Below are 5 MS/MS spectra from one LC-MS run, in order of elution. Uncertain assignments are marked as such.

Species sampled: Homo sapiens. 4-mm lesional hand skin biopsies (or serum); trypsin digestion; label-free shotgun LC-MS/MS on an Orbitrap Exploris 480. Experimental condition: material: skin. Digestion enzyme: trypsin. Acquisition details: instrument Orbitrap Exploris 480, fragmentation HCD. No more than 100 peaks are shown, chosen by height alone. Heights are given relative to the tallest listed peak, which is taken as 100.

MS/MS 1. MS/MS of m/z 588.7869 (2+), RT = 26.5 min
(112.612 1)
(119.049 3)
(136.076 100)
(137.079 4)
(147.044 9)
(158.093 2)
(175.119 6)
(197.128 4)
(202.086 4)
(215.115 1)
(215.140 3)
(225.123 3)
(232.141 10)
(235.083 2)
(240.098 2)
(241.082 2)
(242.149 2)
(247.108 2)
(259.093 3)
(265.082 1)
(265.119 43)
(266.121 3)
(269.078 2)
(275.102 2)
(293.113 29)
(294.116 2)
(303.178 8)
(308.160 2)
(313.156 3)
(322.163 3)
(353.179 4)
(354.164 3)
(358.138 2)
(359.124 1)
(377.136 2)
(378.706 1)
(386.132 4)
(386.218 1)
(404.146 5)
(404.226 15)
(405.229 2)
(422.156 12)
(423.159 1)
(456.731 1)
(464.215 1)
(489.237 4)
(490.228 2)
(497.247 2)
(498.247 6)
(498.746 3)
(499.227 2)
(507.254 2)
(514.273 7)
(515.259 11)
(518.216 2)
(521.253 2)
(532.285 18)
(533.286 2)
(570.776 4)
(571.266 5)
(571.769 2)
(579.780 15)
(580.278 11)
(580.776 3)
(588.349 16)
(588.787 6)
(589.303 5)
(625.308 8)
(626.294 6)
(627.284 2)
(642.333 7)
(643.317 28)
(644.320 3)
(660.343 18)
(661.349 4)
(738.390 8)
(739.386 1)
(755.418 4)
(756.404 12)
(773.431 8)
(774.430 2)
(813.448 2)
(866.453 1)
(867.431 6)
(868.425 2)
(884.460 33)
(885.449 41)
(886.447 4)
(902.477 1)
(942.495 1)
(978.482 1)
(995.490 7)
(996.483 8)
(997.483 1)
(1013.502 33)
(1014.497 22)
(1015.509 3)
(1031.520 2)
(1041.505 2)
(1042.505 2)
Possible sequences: no peptide assigned

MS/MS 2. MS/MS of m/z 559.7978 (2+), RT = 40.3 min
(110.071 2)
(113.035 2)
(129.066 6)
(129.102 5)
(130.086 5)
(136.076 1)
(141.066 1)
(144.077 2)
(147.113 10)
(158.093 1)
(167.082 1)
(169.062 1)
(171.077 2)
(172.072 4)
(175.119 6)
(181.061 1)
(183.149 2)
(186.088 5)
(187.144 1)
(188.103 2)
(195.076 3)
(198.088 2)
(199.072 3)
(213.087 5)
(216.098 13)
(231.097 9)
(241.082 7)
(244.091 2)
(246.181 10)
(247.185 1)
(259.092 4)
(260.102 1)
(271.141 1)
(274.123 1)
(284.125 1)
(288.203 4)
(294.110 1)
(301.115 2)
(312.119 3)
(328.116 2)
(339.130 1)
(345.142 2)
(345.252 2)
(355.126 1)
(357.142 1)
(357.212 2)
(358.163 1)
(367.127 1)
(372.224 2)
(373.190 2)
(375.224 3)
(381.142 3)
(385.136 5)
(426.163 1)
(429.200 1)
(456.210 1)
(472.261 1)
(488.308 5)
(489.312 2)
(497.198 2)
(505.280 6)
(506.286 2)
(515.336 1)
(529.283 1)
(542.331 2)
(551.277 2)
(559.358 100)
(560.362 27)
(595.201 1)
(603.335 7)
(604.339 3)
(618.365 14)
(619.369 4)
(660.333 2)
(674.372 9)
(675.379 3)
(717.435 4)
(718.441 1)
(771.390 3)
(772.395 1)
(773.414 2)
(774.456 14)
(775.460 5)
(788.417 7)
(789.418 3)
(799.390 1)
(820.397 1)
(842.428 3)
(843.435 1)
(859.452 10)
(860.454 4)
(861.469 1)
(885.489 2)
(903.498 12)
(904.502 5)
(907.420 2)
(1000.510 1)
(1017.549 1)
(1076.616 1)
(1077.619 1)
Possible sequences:
* TNEGVLC(cam)VVK - 0.99
Error: +0.8 ppm
Share of listed intensity explained: 30%
Residues the ladder does not order: none
Ions assigned:
- y1-H2O, 129.102
- y1-NH3, 130.086
- y1, 147.113
- a2, 188.103
- b2-H2O, 198.088
- b2-NH3, 199.072
- b2, 216.098
- y2, 246.181
- y2 isotope, 247.185
- internal NEG, 301.115
- b3-NH3, 328.116
- b3, 345.142
- y3, 345.252
- internal VLC(cam), 373.190
- b4-NH3, 385.136
- internal VLC(cam)V, 472.261
- y4, 505.280
- y4 isotope, 506.286
- y5, 618.365
- y5 isotope, 619.369
- y6, 717.435
- y6 isotope, 718.441
- y7, 774.456
- y7 isotope, 775.460
- y8-H2O, 885.489
- y8, 903.498
- y8 isotope, 904.502
- y9-NH3, 1000.510
- y9, 1017.549

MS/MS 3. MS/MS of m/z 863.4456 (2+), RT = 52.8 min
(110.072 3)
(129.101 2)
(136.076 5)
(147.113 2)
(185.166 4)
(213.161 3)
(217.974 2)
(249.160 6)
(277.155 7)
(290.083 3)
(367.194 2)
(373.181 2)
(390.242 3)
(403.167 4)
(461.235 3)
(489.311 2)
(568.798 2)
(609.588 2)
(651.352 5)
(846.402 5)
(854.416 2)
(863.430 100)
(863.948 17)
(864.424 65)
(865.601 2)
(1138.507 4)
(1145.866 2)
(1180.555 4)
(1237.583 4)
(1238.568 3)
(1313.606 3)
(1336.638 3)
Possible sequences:
* YLIVVTDGHPLEGYK plus a sodium ion in place of a proton (+21.982 Da), site not determined - 0.40
Ions assigned:
- imm(H), 110.072
- y1-H2O, 129.101
- imm(Y), 136.076
- y1, 147.113
- internal IV-CO, 185.166
- internal IV, 213.161
- a2, 249.160
- b2, 277.155
- y3, 367.194
- b3, 390.242
- b4, 489.311
- y10, 1138.507
- y11, 1237.583
- y12, 1336.638

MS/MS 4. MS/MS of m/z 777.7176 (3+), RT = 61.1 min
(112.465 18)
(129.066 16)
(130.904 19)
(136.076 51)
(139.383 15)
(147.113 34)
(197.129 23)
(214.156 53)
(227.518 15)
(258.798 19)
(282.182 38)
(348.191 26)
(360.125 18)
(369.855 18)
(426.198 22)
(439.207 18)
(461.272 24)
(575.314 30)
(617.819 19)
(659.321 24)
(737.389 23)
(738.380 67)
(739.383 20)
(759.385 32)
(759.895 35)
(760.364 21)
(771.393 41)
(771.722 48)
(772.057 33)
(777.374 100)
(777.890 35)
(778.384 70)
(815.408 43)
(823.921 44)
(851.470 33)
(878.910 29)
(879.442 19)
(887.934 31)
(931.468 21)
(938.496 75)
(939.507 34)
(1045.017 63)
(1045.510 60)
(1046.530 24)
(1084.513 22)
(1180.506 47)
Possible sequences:
* VSLAGAC(cam)GVGGYGSRSLYNLGGSK isolated at M+1 - 0.80
* VSLAGAC(cam)GVGGYGSRSLYN(deam)LGGSK - 0.10
Either deamidation, or the instrument picked a heavier isotope.
Ions assigned (best match):
- internal AG, 129.066
- imm(Y), 136.076
- y1, 147.113
- b3-H2O, 282.182
- y4, 348.191
- y5, 461.272
- y6, 575.314
- b7, 659.321
- y7, 738.380
- y7 isotope, 739.383
- precursor-H2O^3, 771.393
- precursor-H2O^3 isotope, 771.722
- precursor-H2O^3 2nd isotope, 772.057
- b9, 815.408
- y8, 851.470
- y9, 938.496
- y9 isotope, 939.507

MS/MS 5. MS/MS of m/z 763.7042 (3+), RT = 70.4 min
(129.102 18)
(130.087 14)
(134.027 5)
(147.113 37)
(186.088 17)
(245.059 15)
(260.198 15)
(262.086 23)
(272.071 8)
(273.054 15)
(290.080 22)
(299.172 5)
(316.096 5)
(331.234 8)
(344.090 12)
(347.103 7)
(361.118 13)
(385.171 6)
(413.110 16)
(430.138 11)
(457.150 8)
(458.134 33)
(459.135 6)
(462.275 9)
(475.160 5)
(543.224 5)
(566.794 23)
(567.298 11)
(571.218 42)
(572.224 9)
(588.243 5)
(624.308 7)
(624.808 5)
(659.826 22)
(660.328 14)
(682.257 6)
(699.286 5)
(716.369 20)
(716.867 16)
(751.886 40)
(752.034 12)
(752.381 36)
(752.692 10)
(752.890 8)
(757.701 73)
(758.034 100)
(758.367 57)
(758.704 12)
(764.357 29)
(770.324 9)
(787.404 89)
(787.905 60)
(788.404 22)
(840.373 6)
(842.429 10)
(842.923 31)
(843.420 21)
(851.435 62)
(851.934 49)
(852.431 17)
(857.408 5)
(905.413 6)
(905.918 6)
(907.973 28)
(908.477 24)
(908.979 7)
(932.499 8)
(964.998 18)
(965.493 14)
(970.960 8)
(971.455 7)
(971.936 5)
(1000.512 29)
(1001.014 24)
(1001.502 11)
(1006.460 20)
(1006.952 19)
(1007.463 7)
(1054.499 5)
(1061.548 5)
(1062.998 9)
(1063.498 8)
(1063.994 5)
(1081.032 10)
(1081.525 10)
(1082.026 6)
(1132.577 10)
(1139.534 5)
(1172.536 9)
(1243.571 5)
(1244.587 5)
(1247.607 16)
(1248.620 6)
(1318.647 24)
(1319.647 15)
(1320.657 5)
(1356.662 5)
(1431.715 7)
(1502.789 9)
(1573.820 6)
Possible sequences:
* Q(deam)C(cam)ANLQAAIADAEQRGEMALK - 0.99
Error: +0.8 ppm
Share of listed intensity explained: 84%
Residues the ladder does not order: Q1-C2, Q14-E17
Ions assigned:
- y1-H2O, 129.102
- y1-NH3, 130.087
- y1, 147.113
- internal AN, 186.088
- y2, 260.198
- a2, 262.086
- b2-H2O, 272.071
- b2-NH3, 273.054
- b2, 290.080
- internal ANL, 299.172
- y3, 331.234
- b3-NH3, 344.090
- b3, 361.118
- b4-H2O, 457.150
- b4-NH3, 458.134
- b4-NH3 isotope, 459.135
- y4, 462.275
- b4, 475.160
- y10^2, 566.794
- y10^2 isotope, 567.298
- b5-NH3, 571.218
- b5-NH3 isotope, 572.224
- b5, 588.243
- y11^2, 624.308
- y11^2 isotope, 624.808
- y12^2, 659.826
- y12^2 isotope, 660.328
- b6-NH3, 699.286
- y13^2, 716.369
- y13^2 isotope, 716.867
- y14^2, 751.886
- y14^2 isotope, 752.381
- precursor-H2O^3, 757.701
- precursor-H2O^3 isotope, 758.034
- precursor-H2O^3 2nd isotope, 758.367
- precursor-H2O^3 3rd isotope, 758.704
- b7-NH3, 770.324
- y15^2, 787.404
- y15^2 isotope, 787.905
- y15^2 2nd isotope, 788.404
- b8-H2O, 840.373
- y16-H2O^2, 842.429
- y16-NH3^2, 842.923
- y16-NH3^2 isotope, 843.420
- y16^2, 851.435
- y16^2 isotope, 851.934
- y16^2 2nd isotope, 852.431
- b17-H2O^2, 905.413
- b17-H2O^2 isotope, 905.918
- y17^2, 907.973
- y17^2 isotope, 908.477
- y17^2 2nd isotope, 908.979
- y8, 932.499
- y18^2, 964.998
- y18^2 isotope, 965.493
- y19^2, 1000.512
- y19^2 isotope, 1001.014
- b19-H2O^2, 1006.460
- y9, 1061.548
- b20-H2O^2, 1062.998
- b20-H2O^2 isotope, 1063.498
- b20-H2O^2 2nd isotope, 1063.994
- y10, 1132.577
- y11, 1247.607
- y11 isotope, 1248.620
- y12, 1318.647
- y12 isotope, 1319.647
- y12 2nd isotope, 1320.657
- y13, 1431.715